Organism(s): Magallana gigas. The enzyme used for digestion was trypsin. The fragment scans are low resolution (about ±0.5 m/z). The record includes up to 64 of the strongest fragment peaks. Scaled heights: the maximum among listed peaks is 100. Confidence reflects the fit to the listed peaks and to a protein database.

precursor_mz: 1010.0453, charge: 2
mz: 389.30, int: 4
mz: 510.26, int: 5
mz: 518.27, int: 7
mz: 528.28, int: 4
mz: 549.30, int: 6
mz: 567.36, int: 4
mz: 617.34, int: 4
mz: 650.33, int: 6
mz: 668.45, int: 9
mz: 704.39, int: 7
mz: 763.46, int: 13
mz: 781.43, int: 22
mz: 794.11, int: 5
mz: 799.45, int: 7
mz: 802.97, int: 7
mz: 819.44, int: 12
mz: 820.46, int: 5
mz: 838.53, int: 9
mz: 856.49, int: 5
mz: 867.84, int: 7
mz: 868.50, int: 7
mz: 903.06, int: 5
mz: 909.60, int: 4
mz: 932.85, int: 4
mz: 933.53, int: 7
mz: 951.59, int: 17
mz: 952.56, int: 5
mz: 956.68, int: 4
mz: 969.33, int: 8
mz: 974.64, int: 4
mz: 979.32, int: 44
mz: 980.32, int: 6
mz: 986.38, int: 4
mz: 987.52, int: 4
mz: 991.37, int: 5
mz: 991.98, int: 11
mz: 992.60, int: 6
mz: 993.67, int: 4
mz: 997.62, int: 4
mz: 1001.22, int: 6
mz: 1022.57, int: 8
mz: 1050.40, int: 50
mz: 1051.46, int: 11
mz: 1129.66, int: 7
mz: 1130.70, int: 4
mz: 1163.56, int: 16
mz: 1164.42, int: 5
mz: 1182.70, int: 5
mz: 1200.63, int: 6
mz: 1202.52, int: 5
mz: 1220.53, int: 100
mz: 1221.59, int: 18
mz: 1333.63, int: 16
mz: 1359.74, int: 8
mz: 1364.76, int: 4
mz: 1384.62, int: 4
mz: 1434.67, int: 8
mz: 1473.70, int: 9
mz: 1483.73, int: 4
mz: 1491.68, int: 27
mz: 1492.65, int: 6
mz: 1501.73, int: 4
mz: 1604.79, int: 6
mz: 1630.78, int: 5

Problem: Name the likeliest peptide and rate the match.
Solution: LTSIIGTIGLAC[+57.0215]DSVETLR
Estimated confidence: 0.99
Runners-up: none

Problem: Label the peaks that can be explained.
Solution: 389.30 y3, 510.26 b5-H2O, 518.27 y4, 528.28 b5, 567.36 b6-H2O, 617.34 y5, 668.45 b7-H2O, 704.39 y6, 781.43 b8-H2O, 799.45 b8, 802.97 y15++, 819.44 y7, 820.46 y7 13C, 838.53 b9-H2O, 856.49 b9, 903.06 y17++, 951.59 b10-H2O, 952.56 b10-H2O 13C, 979.32 y8, 980.32 y8 13C, 1022.57 b11-H2O, 1050.40 y9, 1051.46 y9 13C, 1163.56 y10, 1164.42 y10 13C, 1182.70 b12-H2O, 1200.63 b12, 1202.52 y11-H2O, 1220.53 y11, 1221.59 y11 13C, 1333.63 y12, 1384.62 b14-H2O, 1434.67 y13, 1473.70 y14-H2O or a15, 1483.73 b15-H2O, 1491.68 y14, 1492.65 y14 13C, 1501.73 b15, 1604.79 y15, 1630.78 b16

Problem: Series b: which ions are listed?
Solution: b5, b8, b9, b12, b15 and b16.